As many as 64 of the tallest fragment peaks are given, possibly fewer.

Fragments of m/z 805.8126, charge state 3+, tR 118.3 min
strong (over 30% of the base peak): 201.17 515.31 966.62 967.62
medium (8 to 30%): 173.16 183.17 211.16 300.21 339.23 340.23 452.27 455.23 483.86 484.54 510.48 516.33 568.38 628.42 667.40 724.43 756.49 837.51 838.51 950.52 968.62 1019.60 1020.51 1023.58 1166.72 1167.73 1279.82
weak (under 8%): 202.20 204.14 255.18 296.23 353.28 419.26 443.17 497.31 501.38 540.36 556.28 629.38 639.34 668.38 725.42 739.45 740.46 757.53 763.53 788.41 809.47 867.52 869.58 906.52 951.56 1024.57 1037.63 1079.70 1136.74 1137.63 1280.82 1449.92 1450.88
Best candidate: SLVPLEDLVGIISLPLQIPTLGK [90%]
PTMs: none
Theoretical neutral mass: 2414.4400 Da
Precursor error: -9.9 ppm
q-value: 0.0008
Protein match: Ryanodine receptor 1 (RYR1, P21817)
Protein's organism: Homo sapiens
Observed mass: 2414.416 Da
Order not fixed by the main ion series: S1-L2, P4-L5, D7-L8, V9-G10, P19-L21, G22-K23
Peaks accounted for:
- y2, 204.14
- y5, 515.31
- y6, 628.42
- y7, 756.49
- y8, 869.58
- y9, 966.62
- y10, 1079.70
- y10^2, 540.36
- y11, 1166.72
- y12, 1279.82
- b2, 201.17
- b3, 300.21
- b5, 510.48
- b6, 639.34
- b8, 867.52
- b10, 1023.58
- b11, 1136.74
- y5-H2O, 497.31
- y7-NH3, 739.45
- b2-H2O, 183.17
- a2, 173.16
- y9^2 or b9^2, 483.86
- y5 13C, 516.33
- y6 13C, 629.38
- y7 13C, 757.53
- y9 13C, 967.62
- b10 13C, 1024.57
- b11 13C, 1137.63
- y11 13C, 1167.73
- y12 13C, 1280.82

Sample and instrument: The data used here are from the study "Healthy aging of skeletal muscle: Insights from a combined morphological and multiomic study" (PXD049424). The sample was obtained from Homo sapiens. Sample conditions: material: skeletal muscle biopsy; clinical group: healthy (no neuromuscular disorder); extract: whole tissue protein lysate, tryptic digest. Proteins were digested with trypsin. Fragment spectra were generated by HCD and measured on Orbitrap Fusion Lumos. Fragment m/z values are accurate only to about 0.5.